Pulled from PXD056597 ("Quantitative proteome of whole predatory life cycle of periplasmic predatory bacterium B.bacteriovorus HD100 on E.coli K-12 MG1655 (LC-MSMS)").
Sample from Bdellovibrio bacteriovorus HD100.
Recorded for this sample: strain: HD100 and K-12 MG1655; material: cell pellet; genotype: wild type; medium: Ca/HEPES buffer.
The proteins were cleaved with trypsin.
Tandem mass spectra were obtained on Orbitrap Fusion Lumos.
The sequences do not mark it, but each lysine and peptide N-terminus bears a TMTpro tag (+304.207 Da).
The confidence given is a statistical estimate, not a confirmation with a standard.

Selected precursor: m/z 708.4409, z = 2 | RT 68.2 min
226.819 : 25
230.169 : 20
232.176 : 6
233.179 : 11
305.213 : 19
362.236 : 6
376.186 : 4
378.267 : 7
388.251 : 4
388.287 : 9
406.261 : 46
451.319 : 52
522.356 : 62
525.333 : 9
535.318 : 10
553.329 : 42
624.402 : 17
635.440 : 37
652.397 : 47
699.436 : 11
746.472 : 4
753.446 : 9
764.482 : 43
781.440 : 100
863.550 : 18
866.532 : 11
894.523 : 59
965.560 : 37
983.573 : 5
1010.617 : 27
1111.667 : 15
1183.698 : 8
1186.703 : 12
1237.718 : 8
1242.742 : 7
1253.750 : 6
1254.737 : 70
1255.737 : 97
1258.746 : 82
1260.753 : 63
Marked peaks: 451.319: y1 | 522.356: y2 | 635.440: y3 | 764.482: y4 | 863.550: y5 | 1010.617: y6 | 406.261: b1 | 553.329: b2 | 652.397: b3 | 781.440: b4 | 894.523: b5 | 965.560: b6 | 746.472: y4-H2O | 535.318: b2-H2O | 378.267: a1 | 525.333: a2 | 624.402: a3 | 753.446: a4 | 866.532: a5 | 699.436: precursor-H2O^2 | 376.186: FVE internal | 305.213: cleaved tag
Shortlist:
  TFVEIAK 0.99
Modifications: only the fixed ones
Chemical formula: C54[13C]14H112N10[15N]4O17
Theoretical neutral mass: 1414.8681 Da
Explained intensity: 60%
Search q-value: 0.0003
Source protein: Probable cytosol aminopeptidase (pepA, Q6MH10)
Protein positions: 491-497
Taxon: Bdellovibrio bacteriovorus